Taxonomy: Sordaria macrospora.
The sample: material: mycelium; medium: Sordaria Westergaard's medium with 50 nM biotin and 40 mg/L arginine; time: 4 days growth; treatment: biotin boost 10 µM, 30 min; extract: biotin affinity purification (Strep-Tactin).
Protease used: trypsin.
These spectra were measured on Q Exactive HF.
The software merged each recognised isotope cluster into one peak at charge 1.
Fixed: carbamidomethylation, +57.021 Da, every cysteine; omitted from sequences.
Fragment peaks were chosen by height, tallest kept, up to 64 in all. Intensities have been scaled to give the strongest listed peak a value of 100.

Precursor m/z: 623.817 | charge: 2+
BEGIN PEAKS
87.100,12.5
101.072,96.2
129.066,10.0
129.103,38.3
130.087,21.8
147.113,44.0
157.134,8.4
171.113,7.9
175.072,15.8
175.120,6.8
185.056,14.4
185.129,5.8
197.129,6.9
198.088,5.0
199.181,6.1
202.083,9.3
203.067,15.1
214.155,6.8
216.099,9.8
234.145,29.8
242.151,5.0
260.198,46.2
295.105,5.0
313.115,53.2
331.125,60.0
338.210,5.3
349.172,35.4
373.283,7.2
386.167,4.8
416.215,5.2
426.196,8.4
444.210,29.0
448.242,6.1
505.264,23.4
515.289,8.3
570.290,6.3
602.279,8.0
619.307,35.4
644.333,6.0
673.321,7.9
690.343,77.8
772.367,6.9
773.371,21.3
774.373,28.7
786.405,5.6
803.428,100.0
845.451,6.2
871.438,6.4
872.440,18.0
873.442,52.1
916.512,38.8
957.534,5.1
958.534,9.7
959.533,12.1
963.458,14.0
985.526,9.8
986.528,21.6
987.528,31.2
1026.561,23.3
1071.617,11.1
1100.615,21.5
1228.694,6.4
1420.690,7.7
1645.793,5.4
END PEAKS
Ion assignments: 101.072 -> imm. Q, 129.103 -> y1-H2O, 130.087 -> y1-NH3, 147.113 -> y1, 157.134 -> internal LA-CO, 175.072 -> a2, 185.056 -> b2-H2O, 185.129 -> internal LA, 198.088 -> internal SQ-H2O, 203.067 -> b2, 214.155 -> internal QI-CO, 216.099 -> internal SQ, 234.145 -> y2, 242.151 -> internal QI, 313.115 -> b3-H2O, 331.125 -> b3, 349.172 -> y3, 386.167 -> internal NGVD, 416.215 -> a4, 426.196 -> b4-H2O, 444.210 -> b4, 448.242 -> y4, 505.264 -> y5, 602.279 -> y6-NH3, 619.307 -> y6, 673.321 -> y7-NH3, 690.343 -> y7, 786.405 -> y8-NH3, 803.428 -> y8, 916.512 -> y9, 1026.561 -> y10-H2O
Best hit: DSQILANGVDSK
Certainty: 0.99
Could also be: none
PTMs: none; Elemental formula: C51H87N15O21; Calculated monoisotopic mass: 1245.6201 Da; Share of listed intensity explained: 66%; Backbone bonds with an ion: 10 of 11; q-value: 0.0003; Stretches of unproven order: D1-S2